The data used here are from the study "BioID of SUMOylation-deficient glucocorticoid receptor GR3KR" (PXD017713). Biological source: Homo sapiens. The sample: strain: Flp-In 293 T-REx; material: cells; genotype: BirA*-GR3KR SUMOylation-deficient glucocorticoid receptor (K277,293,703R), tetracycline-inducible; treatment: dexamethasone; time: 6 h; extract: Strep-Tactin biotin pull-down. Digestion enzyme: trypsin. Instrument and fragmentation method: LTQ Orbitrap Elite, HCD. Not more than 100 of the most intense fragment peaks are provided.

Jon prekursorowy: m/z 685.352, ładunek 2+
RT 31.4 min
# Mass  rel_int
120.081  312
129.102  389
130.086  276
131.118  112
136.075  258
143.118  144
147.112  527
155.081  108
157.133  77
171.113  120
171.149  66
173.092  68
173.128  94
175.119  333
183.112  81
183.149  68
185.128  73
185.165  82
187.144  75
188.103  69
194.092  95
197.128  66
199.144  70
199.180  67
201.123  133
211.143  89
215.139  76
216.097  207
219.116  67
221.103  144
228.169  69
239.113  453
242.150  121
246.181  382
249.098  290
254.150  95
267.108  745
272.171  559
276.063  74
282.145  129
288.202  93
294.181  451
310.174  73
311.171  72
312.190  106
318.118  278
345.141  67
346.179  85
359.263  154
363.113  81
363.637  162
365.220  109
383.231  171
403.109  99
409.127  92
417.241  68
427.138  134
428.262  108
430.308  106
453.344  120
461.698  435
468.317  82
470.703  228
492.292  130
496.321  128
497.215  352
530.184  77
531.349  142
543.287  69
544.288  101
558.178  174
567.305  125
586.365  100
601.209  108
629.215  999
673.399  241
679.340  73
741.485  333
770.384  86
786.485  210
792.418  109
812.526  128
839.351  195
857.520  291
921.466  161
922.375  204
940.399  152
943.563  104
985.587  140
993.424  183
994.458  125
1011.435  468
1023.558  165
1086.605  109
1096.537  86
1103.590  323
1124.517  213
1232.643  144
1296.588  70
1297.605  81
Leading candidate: HEC(cam)MAPLTALVK
Match confidence: 99%
Competing matches: none in contention
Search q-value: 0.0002; Precursor neutral mass: 1368.689 Da; Order taken from the database: none
Identified fragments:
  129.102 y1-H2O+
  130.086 y1-NH3+
  147.112 y1+
  155.081 int(TA-H2O)
  157.133 int(AL-CO)
  173.092 int(TA)
  183.149 int(PL-CO)
  185.128 int(AL)
  187.144 int(LT-CO)
  197.128 int(LT-H2O)
  211.143 int(PL)
  215.139 int(LT)
  228.169 y2-H2O+
  239.113 a2+
  246.181 y2+
  249.098 b2-H2O+
  267.108 b2+
  294.181 int(PLT-H2O)
  312.190 int(PLT)
  359.263 y3+
  363.113 int(C(cam)MA)
  363.637 b6++
  383.231 int(APLT)
  409.127 b3-H2O+
  427.138 b3+
  461.698 b8-H2O++
  470.703 b8++
  497.215 b9-H2O++
  530.184 a4+
  531.349 y5+
  558.178 b4+
  629.215 b5+
  741.485 y7+
  812.526 y8+
  839.351 b7+
  940.399 b8+
  943.563 y9+
  993.424 b9-H2O+
  1011.435 b9+
  1103.590 y10+
  1124.517 b10+
  1232.643 y11+